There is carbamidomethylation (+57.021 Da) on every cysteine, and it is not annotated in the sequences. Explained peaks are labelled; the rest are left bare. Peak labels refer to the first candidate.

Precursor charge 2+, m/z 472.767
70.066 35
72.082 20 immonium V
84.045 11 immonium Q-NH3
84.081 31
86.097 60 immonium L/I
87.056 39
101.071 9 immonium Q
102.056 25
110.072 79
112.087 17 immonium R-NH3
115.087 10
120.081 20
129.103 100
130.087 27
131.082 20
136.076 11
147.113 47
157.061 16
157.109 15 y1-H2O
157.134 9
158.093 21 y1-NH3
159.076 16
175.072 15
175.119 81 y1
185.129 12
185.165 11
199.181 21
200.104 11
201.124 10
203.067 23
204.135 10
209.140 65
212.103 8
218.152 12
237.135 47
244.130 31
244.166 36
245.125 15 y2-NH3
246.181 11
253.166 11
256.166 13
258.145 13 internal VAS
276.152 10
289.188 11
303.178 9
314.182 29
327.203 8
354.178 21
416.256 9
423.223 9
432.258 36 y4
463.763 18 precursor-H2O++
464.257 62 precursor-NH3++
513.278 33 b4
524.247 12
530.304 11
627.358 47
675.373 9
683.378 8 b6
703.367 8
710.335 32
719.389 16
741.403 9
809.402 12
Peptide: RQLDVASR
Match confidence: very likely
Competing matches: none
Mods: none
Calculated monoisotopic mass: 943.5199 Da
Matched intensity: 28%
Species: Ectocarpus siliculosus
Order taken from the database: R1-D4, V5-A6
Likely also present: HVTGEFEK/2 at m/z 473.74, with 147.113 -> y1; 237.135 -> b2; 423.223 -> y3; 524.247 -> b5; 710.335 -> y6; 809.402 -> y7

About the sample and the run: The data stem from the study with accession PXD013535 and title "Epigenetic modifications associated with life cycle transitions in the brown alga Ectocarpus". Sample: Ectocarpus siliculosus. Conditions of this sample: strain: Ec32; material: histones from isolated nuclei; extract: acid-extracted histones, SDS-PAGE gel band, protease digest. Digestion of the proteins employed trypsin. The instrument in this experiment was Q Exactive HF-X; ions were fragmented by HCD.